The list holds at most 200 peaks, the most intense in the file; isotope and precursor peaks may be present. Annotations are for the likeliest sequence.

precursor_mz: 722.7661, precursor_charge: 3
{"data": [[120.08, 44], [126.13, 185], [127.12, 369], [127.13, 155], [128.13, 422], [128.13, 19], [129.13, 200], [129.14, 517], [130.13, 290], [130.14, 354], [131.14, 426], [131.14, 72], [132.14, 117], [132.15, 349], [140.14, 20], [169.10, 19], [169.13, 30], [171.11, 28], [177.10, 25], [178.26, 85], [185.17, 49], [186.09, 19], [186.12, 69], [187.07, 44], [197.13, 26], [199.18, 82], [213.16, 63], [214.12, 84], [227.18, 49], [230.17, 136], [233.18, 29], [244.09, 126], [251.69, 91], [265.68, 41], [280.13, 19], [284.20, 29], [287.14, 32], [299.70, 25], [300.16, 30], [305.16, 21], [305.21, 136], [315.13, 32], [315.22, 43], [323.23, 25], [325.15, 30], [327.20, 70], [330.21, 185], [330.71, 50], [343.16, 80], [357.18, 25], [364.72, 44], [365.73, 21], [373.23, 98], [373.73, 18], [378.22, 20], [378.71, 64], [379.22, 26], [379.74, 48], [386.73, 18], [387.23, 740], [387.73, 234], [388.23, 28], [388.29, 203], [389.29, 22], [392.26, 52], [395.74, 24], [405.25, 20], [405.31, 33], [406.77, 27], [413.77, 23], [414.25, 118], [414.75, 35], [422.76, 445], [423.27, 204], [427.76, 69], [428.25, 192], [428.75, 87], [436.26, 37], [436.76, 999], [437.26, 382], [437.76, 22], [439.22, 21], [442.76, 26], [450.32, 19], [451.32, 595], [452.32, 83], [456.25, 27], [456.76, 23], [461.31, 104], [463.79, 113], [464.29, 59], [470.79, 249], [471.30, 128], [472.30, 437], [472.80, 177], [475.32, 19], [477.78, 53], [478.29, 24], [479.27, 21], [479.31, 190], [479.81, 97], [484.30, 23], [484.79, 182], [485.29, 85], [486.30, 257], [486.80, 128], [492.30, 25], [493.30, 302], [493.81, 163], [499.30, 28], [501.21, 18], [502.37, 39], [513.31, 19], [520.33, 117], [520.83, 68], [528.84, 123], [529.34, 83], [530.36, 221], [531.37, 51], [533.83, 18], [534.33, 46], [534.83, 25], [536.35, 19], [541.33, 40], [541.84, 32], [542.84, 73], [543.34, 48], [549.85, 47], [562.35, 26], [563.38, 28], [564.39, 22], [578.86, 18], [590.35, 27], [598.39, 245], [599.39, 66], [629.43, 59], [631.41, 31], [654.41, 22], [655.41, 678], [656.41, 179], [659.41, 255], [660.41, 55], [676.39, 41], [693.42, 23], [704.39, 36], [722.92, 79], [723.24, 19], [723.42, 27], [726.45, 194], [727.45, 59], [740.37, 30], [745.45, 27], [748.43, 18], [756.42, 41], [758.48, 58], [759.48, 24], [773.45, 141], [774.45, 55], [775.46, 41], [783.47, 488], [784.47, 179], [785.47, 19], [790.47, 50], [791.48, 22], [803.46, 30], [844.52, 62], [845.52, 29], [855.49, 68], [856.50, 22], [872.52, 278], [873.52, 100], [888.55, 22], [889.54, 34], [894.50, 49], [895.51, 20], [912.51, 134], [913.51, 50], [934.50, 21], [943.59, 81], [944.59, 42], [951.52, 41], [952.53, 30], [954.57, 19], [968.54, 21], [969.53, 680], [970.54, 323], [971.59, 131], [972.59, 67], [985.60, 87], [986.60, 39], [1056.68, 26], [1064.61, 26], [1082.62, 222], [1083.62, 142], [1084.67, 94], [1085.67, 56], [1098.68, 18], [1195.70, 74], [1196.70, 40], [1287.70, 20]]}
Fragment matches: 451.32 (y1) | 598.39 (y2) | 299.70 (y2^2+) | 655.41 (y3) | 726.45 (y4) | 783.47 (y5) | 912.51 (y6) | 456.76 (y6^2+) | 969.53 (y7) | 1082.62 (y8) | 1195.70 (y9) | 197.13 (b2) | 629.43 (b3) | 315.22 (b3^2+) | 758.48 (b4) | 379.74 (b4^2+) | 872.52 (b5) | 436.76 (b5^2+) | 971.59 (b6) | 486.30 (b6^2+) | 1084.67 (b7) | 542.84 (b7^2+) | 894.50 (y6-H2O) | 951.52 (y7-H2O) | 1064.61 (y8-H2O) | 855.49 (b5-NH3) | 427.76 (b5-H2O^2+) | 428.25 (b5-NH3^2+) | 954.57 (b6-NH3) | 477.78 (b6-NH3^2+) | 533.83 (b7-H2O^2+) | 534.33 (b7-NH3^2+) | 169.13 (a2) | 844.52 (a5) | 943.59 (a6) | 1056.68 (a7) | 171.11 (internal-IG) | 185.17 (internal-VL-CO) | 186.09 (internal-GAG) | 186.12 (internal-NV-CO) | 187.07 (internal-GE) | 199.18 (internal-LI-CO) | 213.16 (internal-VL) | 214.12 (internal-NV) | 227.18 (internal-LI) | 244.09 (internal-EN) | 284.20 (internal-LIG) | 300.16 (internal-IGE) | 315.13 (internal-GEGA) | 325.15 (internal-ENV-H2O) | 327.20 (internal-NVL) | 343.16 (internal-ENV) | 357.18 (internal-IGEG) | 456.25 (internal-ENVL) | 502.37 (internal-PK[+304.2071]-CO) | 530.36 (internal-PK[+304.2071]) | 562.35 (internal-K[+304.2071]E) | 659.41 (internal-PK[+304.2071]E) | 773.45 (internal-PK[+304.2071]EN) | 775.46 (internal-K[+304.2071]ENV) | 985.60 (internal-PK[+304.2071]ENVL) | 120.08 (imm F) | 305.21 (cleaved tag) | 126.13 (tag reporter) | 127.12 (tag reporter) | 127.13 (tag reporter) | 128.13 (tag reporter) | 128.13 (tag reporter) | 129.13 (tag reporter) | 129.14 (tag reporter) | 130.13 (tag reporter) | 130.14 (tag reporter) | 131.14 (tag reporter) | 131.14 (tag reporter) | 132.14 (tag reporter) | 132.15 (tag reporter) | 428.75 (b5-NH3^2+ M+1) | 437.26 (b5^2+ M+1) | 437.76 (b5^2+ M+2) | 452.32 (y1 M+1) | 478.29 (b6-NH3^2+ M+1) | 486.80 (b6^2+ M+1) | 531.37 (internal-PK[+304.2071] M+1) | 534.83 (b7-NH3^2+ M+1) | 543.34 (b7^2+ M+1) | 599.39 (y2 M+1) | 656.41 (y3 M+1) | 660.41 (internal-PK[+304.2071]E M+1) | 727.45 (y4 M+1) | 759.48 (b4 M+1) | 774.45 (internal-PK[+304.2071]EN M+1) | 784.47 (y5 M+1) | 785.47 (y5 M+2) | 845.52 (a5 M+1) | 856.50 (b5-NH3 M+1) | 873.52 (b5 M+1) | 895.51 (y6-H2O M+1) | 913.51 (y6 M+1) | 944.59 (a6 M+1) | 952.53 (y7-H2O M+1) | 970.54 (y7 M+1) | 972.59 (b6 M+1) | 986.60 (internal-PK[+304.2071]ENVL M+1) | 1083.62 (y8 M+1) | 1085.67 (b7 M+1) | 1196.70 (y9 M+1)
Top hit: VPK[+304.2071]ENVLIGEGAGFK[+304.2071] [very high, 99%]
Mods: a TMTpro tag on K3 and a TMTpro tag on K15 | Chemical formula: C87[13C]14H166N20[15N]4O27 | Calculated mass: 2165.2705 Da | Mass error: +2.7 ppm | Share of listed intensity explained: 66% | Bond coverage: 13 of 14 | Taxon: Mus musculus | Residues the ladder does not order: V1-P2

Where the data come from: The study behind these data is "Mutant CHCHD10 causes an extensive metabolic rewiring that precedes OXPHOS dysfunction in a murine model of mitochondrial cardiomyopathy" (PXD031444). Organism of origin: Mus musculus. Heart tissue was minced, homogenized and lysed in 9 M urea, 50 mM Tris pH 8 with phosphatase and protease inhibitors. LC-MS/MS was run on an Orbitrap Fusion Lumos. Recorded for this sample: material: heart. Digestion was done with trypsin. The mass spectrometer used was Orbitrap Fusion Lumos, with HCD as the fragmentation method.